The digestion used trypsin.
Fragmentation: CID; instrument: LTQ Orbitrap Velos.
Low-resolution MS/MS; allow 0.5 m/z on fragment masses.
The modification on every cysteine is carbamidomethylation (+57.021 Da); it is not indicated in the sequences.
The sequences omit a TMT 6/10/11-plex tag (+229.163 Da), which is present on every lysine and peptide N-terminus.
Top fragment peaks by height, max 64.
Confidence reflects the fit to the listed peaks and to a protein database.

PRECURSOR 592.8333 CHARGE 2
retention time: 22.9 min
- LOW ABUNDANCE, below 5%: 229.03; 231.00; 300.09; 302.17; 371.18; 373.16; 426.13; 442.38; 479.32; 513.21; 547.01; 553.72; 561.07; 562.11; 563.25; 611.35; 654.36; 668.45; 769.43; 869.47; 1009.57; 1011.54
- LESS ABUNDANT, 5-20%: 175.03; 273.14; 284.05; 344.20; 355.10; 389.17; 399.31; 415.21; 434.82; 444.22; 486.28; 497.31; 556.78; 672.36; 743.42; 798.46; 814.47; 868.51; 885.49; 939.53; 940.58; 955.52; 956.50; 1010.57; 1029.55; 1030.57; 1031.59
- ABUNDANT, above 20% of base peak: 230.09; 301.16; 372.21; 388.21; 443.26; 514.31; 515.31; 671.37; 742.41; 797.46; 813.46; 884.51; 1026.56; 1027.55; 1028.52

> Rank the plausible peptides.
AAAAPGEAAAR (very high)

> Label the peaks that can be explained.
ion	m/z
b4	514.31
b3	443.26
y7	671.37
y4	388.21
y10	884.51
b2	372.21
b7	797.46
b1	301.16
y9	813.46
b4 iso1	515.31
y8	742.41
y7 iso1	672.36
y10 iso1	885.49
a1	273.14
b10	1010.57
b9	939.53
y9 iso1	814.47
b8	868.51
b7 iso1	798.46
b3 iso1	444.22
y8 iso1	743.42
a2	344.20
a4	486.28
a3	415.21
y4 iso1	389.17
y1	175.03
b9 iso1	940.58
a7	769.43
b6	668.45
y4-NH3	371.18
y3-NH3	300.09
y7-NH3	654.36
b2 iso1	373.16
b10 iso1	1011.54
b8 iso1	869.47
b5	611.35

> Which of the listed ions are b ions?
b1, b2, b3, b4, b5, b6, b7, b8, b9 and b10.

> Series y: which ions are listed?
y1, y4, y7, y8, y9 and y10.

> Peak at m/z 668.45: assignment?
The peak at m/z 668.45 is assigned to b6, which represents the first 6 residues (AAAAPG), charge 1+.

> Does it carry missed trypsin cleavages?
No, none.